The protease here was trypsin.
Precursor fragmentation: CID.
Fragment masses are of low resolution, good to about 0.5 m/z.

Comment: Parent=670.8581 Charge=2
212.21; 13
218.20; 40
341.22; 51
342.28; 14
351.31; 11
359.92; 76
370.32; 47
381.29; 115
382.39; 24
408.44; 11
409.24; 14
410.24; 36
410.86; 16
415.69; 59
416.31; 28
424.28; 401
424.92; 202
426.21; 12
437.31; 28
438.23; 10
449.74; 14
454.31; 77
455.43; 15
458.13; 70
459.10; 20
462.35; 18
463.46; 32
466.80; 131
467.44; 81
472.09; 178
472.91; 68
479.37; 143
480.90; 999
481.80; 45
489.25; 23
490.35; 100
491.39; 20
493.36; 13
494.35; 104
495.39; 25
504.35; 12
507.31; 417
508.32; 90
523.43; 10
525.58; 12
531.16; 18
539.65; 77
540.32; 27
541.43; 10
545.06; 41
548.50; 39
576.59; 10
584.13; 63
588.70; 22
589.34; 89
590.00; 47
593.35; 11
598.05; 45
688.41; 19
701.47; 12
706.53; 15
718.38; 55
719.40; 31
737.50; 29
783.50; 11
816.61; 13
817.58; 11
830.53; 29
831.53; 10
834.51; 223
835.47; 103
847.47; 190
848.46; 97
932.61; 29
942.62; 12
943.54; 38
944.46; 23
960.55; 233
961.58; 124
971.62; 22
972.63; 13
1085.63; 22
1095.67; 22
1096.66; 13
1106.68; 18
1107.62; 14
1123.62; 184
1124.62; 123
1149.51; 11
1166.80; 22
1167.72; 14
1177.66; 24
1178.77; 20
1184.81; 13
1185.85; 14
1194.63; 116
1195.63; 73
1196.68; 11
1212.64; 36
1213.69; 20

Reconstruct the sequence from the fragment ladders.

The precursor's neutral mass is 1339.702 Da, given m/z 670.8581 and charge 2+.

y series (read from the C-terminus; start 19.018, water plus a proton):
y2 218.20: +199.18 = a gap that may be A + K/Q (this step gives no order)
y3 381.29: +163.09 = Y
y4 494.35: +113.06 = L/I
y6 737.50: +243.15 = a gap that may be D + K/Q, or E + N, or G + W, or R + S (this step gives no order)
y7 834.51: +97.01 = P
y8 971.62: +137.11 = H
y9 1085.63: +114.01 = N
Final y -> MH+: 255.08 = a gap that may be R + V (this step gives no order)

b series, N-terminal residue first, counted from a proton (1.007):
b(n) 370.32: +369.31 = a gap of unknown composition
b(n) 507.31: +136.99 = H
b(n) 718.38: +211.07 = a gap that may be N + P (this step gives no order)
b(n) 847.47: +129.09 = E
b(n) 960.55: +113.08 = L/I
b(n) 1123.62: +163.07 = Y
b(n) 1194.63: +71.01 = A
The whole peptide (MH+ - H2O) lies 128.07 above the last b ion, matching K/Q

Across the two ladders, b 718.38 to the complement of y 737.50: 114.16 = N

Result: <gap 255.08>NHPNELYA(K/Q), incomplete where a mass is shown. Any L could be I.

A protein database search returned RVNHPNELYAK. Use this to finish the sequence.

- RV: calculated 255.170, observed 255.08
Its calculated mass is 1339.700 Da, and the precursor gives 1339.702.

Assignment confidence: very strong
Fragment assignments:
y2 218.20
b3 370.32
y3 381.29
y3 M+1 382.39
b7++ 424.28
a4 479.37
b8++ 480.90
b4-H2O 489.25
b4-NH3 490.35
b4-NH3 M+1 491.39
y4 494.35
y4 M+1 495.39
b4 507.31
b4 M+1 508.32
b6 718.38
y6 737.50
b7-NH3 830.53
b7-NH3 M+1 831.53
y7 834.51
y7 M+1 835.47
b7 847.47
b7 M+1 848.46
a8 932.61
b8-NH3 943.54
b8-NH3 M+1 944.46
b8 960.55
b8 M+1 961.58
y8 971.62
y8 M+1 972.63
y9 1085.63
a9 1095.67
b9 1123.62
b9 M+1 1124.62
b10-NH3 1177.66
b10-NH3 M+1 1178.77
b10 1194.63
b10 M+1 1195.63